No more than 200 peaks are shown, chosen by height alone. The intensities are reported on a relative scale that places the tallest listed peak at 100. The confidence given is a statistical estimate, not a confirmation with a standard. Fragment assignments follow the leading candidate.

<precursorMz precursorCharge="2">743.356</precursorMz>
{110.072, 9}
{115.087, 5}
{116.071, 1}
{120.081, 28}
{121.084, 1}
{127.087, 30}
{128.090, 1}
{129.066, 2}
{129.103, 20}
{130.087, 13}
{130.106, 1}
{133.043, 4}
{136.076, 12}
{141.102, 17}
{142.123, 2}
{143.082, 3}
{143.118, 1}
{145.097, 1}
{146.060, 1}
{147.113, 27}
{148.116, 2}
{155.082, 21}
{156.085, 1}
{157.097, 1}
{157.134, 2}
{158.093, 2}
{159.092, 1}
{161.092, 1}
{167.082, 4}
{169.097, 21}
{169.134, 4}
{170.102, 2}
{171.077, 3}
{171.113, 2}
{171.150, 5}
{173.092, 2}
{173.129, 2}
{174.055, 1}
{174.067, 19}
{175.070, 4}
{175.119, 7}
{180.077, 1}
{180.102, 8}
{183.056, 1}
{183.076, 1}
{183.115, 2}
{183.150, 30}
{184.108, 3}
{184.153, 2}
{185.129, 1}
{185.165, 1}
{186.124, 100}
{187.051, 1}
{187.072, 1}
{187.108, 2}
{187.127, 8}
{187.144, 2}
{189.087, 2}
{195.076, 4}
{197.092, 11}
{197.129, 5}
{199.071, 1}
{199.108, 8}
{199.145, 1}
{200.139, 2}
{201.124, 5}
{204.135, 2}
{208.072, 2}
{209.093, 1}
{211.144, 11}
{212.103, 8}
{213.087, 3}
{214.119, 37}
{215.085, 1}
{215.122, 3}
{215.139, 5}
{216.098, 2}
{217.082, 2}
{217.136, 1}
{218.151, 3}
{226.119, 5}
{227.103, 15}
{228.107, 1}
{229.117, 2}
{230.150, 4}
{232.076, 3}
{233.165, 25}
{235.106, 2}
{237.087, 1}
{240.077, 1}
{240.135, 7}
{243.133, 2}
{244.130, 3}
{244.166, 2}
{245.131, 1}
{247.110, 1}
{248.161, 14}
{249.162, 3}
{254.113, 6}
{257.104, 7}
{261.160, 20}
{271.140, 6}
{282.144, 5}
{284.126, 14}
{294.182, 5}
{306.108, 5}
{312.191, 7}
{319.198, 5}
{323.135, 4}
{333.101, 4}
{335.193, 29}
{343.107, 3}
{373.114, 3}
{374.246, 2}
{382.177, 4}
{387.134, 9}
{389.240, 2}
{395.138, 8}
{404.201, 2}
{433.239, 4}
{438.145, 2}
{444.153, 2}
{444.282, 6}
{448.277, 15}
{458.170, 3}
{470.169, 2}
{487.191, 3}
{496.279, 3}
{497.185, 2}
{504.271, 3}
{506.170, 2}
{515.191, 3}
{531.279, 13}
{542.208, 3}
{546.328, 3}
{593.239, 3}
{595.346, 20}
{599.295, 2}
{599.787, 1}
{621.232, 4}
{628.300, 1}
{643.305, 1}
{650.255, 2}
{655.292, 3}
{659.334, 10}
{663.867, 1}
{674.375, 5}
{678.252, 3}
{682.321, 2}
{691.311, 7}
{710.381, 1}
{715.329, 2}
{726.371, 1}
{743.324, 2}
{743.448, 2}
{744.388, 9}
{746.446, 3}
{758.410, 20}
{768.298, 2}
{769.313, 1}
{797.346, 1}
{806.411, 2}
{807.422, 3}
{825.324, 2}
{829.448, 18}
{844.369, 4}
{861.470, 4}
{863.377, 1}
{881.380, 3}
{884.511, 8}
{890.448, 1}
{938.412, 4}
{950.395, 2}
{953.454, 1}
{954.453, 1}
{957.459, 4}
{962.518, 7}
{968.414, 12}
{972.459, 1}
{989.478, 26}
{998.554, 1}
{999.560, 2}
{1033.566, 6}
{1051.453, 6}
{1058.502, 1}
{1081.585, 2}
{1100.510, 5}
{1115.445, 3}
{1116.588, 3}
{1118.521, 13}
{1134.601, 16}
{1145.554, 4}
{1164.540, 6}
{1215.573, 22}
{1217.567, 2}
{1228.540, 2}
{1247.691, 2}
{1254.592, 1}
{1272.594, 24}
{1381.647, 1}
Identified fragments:
147.113 → y1 +K
248.161 → y2 +T
335.193 → y3 +S
448.277 → y4 +L
595.346 → y5 +F
758.410 → y6 +Y
829.448 → y7 +A
989.478 → y8 +C[Carbamidomethyl]
1118.521 → y9 +E
1215.573 → y10 +P
1272.594 → y11 +G
214.119 → b2 +NV
271.140 → b3 +G
129.103 → y1-H2O
130.087 → y1-NH3
230.150 → y2-H2O
972.459 → y8-NH3
1100.510 → y9-H2O
1254.592 → y11-H2O
197.092 → b2-NH3
254.113 → b3-NH3
186.124 → a2
127.087 → int(GP-CO)
155.082 → int(GP)
157.097 → int(VG)
161.092 → int(ST-CO)
171.077 → int(ST-H2O)
173.129 → int(LS-CO)
183.115 → int(LS-H2O)
189.087 → int(ST)
199.108 → int(PE-CO)
201.124 → int(LS)
209.093 → int(PE-H2O)
227.103 → int(PE)
232.076 → int(C[Carbamidomethyl]A)
233.165 → int(FL-CO)
261.160 → int(FL)
284.126 → int(GPE)
382.177 → int(AYF)
387.134 → int(PEC[Carbamidomethyl])
395.138 → int(C[Carbamidomethyl]AY)
444.153 → int(GPEC[Carbamidomethyl])
458.170 → int(PEC[Carbamidomethyl]A)
542.208 → int(C[Carbamidomethyl]AYF)
621.232 → int(PEC[Carbamidomethyl]AY)
768.298 → int(PEC[Carbamidomethyl]AYF)
120.081 → imm F
133.043 → imm C(cam)
136.076 → imm Y
121.084 → imm F isotope
128.090 → int(GP-CO) isotope
130.106 → y1-H2O isotope
148.116 → y1 isotope
156.085 → int(GP) isotope
215.122 → b2 isotope
228.107 → int(PE) isotope
249.162 → y2 isotope
Putative peptide: NVGPEC[Carbamidomethyl]AYFLSTK (99%)
Formula: C66H100N16O21S
Calculated mass: 1484.6970 Da

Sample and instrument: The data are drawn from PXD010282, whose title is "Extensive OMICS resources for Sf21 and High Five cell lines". Species in the dataset: Spodoptera frugiperda and Trichoplusia ni. Experimental condition: strain: Sf21; material: cells; extract: tryptic peptides, high pH reversed-phase prefractionated; method: MaxQuant Andromeda peak list, HCD FTMS. The enzyme used for digestion was trypsin. Fragment peaks have been charge-reduced to 1+ wherever their charge could be determined.